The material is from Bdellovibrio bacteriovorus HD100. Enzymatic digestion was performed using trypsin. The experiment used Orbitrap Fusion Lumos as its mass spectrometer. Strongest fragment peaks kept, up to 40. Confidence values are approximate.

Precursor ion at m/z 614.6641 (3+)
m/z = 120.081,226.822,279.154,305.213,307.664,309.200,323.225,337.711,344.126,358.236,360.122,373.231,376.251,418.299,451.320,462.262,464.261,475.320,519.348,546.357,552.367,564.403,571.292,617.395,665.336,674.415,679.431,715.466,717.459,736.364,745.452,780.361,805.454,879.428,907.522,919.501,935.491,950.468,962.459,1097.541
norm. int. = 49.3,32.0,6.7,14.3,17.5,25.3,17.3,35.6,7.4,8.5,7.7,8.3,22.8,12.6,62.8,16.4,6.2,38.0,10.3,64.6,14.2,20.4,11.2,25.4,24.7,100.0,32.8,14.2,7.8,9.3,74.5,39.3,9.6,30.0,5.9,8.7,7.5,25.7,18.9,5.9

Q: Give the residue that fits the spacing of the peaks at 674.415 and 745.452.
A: Peak-to-peak difference 71.037; matches alanine (A), residue mass 71.037.

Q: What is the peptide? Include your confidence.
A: (tmtpro)-AVAAGAFAVDNSAAFR - 0.99

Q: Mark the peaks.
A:
120.081 imm(F)
305.213 intact tag
376.251 b1
464.261 y4
475.320 b2
546.357 b3
617.395 b4
665.336 y6
674.415 b5
717.459 a6
745.452 b6
780.361 y7
879.428 y8
950.468 y9
1097.541 y10